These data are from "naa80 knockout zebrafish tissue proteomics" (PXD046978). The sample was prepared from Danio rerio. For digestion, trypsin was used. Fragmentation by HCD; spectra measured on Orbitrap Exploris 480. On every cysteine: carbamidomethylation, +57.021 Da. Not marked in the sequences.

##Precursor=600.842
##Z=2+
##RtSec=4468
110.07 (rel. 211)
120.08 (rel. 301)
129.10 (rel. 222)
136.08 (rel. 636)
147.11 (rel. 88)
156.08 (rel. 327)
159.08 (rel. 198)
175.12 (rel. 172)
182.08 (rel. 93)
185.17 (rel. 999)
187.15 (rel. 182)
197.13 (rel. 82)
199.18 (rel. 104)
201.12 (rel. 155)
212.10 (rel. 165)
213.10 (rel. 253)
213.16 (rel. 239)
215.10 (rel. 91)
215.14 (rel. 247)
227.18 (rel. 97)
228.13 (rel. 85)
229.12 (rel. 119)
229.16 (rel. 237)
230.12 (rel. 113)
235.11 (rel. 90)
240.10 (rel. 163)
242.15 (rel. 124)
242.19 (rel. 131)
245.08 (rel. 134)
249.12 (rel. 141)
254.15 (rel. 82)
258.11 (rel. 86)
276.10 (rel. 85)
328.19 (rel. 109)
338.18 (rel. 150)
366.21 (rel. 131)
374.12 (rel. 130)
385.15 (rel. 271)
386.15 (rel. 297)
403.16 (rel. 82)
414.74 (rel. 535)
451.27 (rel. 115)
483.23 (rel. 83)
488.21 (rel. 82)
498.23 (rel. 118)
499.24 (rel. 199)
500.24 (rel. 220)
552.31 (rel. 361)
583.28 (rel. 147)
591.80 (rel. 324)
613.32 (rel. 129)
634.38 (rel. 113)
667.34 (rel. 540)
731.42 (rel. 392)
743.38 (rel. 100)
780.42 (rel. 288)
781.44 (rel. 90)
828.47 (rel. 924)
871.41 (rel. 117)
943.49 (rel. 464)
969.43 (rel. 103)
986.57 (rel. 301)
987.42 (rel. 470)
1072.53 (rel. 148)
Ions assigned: 120.08 is imm(F); 175.12 is y1; 187.15 is a2; 197.13 is b2-H2O; 215.14 is b2; 254.15 is b3-H2O; 366.21 is y7++; 414.74 is y8++; 634.38 is y6; 731.42 is y7; 780.42 is b9; 828.47 is y8
Peptide candidates:
* LTGTPPGVGVFR (99%)
Mods: none
Elemental formula: C55H89N15O15
Explained intensity: 25%
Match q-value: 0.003
Organism: Danio rerio
Order not fixed by the main ion series: L1-T2, G3-T4, G7-G9, V10-F11